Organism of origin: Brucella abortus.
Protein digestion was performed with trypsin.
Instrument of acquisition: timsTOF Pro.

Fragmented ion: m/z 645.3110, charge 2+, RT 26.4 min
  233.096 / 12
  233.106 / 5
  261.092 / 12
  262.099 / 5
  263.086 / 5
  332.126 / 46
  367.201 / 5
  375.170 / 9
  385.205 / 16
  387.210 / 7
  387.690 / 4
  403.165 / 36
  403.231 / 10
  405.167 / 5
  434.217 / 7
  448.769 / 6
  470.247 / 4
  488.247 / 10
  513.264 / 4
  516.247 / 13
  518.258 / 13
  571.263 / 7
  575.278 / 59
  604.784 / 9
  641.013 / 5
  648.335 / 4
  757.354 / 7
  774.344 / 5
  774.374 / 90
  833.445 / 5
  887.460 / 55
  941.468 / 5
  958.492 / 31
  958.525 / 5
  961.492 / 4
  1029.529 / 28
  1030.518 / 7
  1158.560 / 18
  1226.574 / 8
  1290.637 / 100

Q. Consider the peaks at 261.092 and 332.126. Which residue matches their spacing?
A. Observed difference: 71.034. Matching residue: alanine (A). Residue mass: 71.037.

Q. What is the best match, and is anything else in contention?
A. MEAALQAGDLDR
Estimated probability: 99%
Not ruled out: none

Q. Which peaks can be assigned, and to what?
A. y3 403.231, y4 518.258, y5 575.278, y7 774.374, y7²⁺ 387.690, y8 887.460, y9 958.492, y10 1029.529, y11 1158.560, b2 261.092, b3 332.126, b4 403.165, b5 516.247, y7-NH3 757.354, y9-NH3 941.468, a2 233.096, a4 375.170, EAAL internal 385.205

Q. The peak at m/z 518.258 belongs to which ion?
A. m/z 518.258 is assigned as y4, that is, the last 4 residues (DLDR), charge 1+.

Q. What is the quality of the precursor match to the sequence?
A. Error -0.5 ppm vs. calculated m/z 645.3114.

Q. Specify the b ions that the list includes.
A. b2, b3, b4 and b5.